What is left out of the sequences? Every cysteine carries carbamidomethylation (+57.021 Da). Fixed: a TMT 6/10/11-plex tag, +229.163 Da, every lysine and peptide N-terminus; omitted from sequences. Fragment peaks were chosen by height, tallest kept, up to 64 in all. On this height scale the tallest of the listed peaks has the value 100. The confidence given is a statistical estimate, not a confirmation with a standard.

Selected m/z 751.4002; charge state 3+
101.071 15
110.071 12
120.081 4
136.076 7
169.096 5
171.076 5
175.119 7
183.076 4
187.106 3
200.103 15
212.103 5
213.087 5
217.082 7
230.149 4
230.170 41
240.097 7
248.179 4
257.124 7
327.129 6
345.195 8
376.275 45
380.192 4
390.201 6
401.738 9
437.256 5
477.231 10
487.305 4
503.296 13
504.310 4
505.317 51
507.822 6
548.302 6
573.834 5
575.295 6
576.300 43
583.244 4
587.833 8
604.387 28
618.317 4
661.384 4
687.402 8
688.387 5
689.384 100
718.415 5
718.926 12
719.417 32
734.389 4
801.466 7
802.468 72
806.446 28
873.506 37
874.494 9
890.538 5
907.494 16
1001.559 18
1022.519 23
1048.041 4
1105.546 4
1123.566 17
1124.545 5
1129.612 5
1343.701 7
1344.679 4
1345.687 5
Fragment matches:
376.28  y1 +K
505.32  y2 +E
604.39  y3 +V
719.42  y4 +D
806.45  y5 +S
907.49  y6 +T
1022.52  y7 +D
1123.57  y8 +T
390.20  b1 +C
477.23  b2 +S
576.30  b3 +V
689.38  b4 +L
802.47  b5 +I
873.51  b6 +A
1001.56  b7 +Q
1129.61  b8 +Q
1345.69  b10 +TD
487.31  y2-H2O
1105.55  y8-H2O
548.30  a3
169.10  internal SV-H2O
187.11  internal SV
200.10  internal AQ
217.08  internal TD
257.12  internal QQ
101.07  immonium Q
230.17  tag ion
Proposed peptide: CSVLIAQQTDTSDVEK, 99%
Modified residues: only the fixed ones | Cleavages seen: 15 of 15 | Measured neutral mass: 2251.179 Da | Stretches of unproven order: none

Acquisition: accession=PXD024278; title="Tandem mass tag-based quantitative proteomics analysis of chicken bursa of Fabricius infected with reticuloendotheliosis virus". Source species: Gallus gallus. Conditions of this sample: strain: specific-pathogen-free chicken; material: bursa of Fabricius; fraction: 5. The proteins underwent trypsin digestion. The spectra come from Q Exactive Plus, and fragmentation was by HCD.